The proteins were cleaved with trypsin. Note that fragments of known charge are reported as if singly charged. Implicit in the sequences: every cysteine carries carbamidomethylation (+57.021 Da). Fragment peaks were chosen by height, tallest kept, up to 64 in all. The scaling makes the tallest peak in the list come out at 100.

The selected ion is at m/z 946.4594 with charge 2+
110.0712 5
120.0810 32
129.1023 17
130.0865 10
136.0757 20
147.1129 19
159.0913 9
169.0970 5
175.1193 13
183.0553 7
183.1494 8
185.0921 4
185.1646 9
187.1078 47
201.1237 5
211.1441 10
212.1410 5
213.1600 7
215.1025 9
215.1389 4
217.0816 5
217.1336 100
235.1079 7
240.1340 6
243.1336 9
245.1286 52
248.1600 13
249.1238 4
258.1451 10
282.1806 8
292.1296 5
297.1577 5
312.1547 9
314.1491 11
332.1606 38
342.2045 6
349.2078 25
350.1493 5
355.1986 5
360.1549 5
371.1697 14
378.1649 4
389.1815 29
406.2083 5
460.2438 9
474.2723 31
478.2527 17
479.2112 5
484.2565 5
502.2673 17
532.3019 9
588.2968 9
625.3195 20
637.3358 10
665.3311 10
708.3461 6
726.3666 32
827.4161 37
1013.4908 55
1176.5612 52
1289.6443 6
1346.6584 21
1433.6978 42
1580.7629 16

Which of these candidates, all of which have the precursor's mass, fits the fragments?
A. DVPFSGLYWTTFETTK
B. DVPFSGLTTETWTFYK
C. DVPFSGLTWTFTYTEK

Answer: A
Looking at matched b and y ions, we get 15 for A, 8 for B and 8 for C.

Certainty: near certain, 99%
Assigned peaks: 120.0810: F immonium, 129.1023: y1-H2O, 130.0865: y1-NH3, 136.0757: Y immonium, 147.1129: y1, 159.0913: W immonium, 187.1078: a2, 215.1025: b2, 217.1336: int. PF-CO, 235.1079: int. FS, 240.1340: int. SGL-H2O, 245.1286: int. PF, 248.1600: y2, 249.1238: int. TF, 258.1451: int. SGL, 292.1296: int. FSG, 312.1547: b3, 314.1491: int. PFS-H2O, 332.1606: int. PFS, 349.2078: y3, 350.1493: int. YW, 360.1549: int. TFE-H2O, 371.1697: int. WTT-H2O, 378.1649: int. TFE, 389.1815: int. WTT, 460.2438: y4-H2O, 478.2527: y4, 479.2112: int. TTFE, 502.2673: int. PFSGL, 625.3195: y5, 665.3311: y11-NH3^2, 726.3666: y6, 827.4161: y7, 1013.4908: y8, 1176.5612: y9, 1289.6443: y10, 1346.6584: y11, 1433.6978: y12, 1580.7629: y13